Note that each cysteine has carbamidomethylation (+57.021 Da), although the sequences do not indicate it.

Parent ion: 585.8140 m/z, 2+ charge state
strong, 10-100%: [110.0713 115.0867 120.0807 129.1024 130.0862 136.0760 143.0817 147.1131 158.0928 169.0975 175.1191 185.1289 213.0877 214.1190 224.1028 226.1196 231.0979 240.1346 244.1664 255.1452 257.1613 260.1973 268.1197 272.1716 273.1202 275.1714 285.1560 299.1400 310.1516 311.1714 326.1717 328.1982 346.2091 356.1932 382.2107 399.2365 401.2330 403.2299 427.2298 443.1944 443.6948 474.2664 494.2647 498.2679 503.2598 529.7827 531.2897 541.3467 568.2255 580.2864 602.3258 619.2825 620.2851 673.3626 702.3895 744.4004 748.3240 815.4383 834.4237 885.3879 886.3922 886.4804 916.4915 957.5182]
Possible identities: {"AAAAAAAAAGAGAGAK": 0.99}
Modified residues: none
Elemental formula: C48H83N17O17
Theoretical neutral mass: 1169.6153 Da
Share of listed intensity explained: 51%
Protein: Solute carrier family 12 member 2 (SLC12A2, P55011)
Residues: 99-114
Organism: Homo sapiens
Neutral mass: 1169.613 Da
Order not shown by the fragments: G14-A15
What each peak is: y1 147.1131 | y3 275.1714 | y4 346.2091 | y5 403.2299 | y6 474.2664 | y7 531.2897 | y8 602.3258 | y9 673.3626 | y10 744.4004 | y11 815.4383 | y12 886.4804 | y13 957.5182 | b2 143.0817 | b3 214.1190 | b4 285.1560 | b5 356.1932 | b6 427.2298 | b7 498.2679 | y1-H2O 129.1024 | y1-NH3 130.0862 | y3-H2O 257.1613 | y4-H2O 328.1982 | a2 115.0867 | a6 399.2365

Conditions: Species: Homo sapiens. The sample: clinical group: histologically normal; time: adult; material: frontal cortex; extract: basic reversed-phase peptide fractionation; method: basic reversed-phase fractionation, LTQ Orbitrap Elite; fraction: 20. Acquired with HCD fragmentation.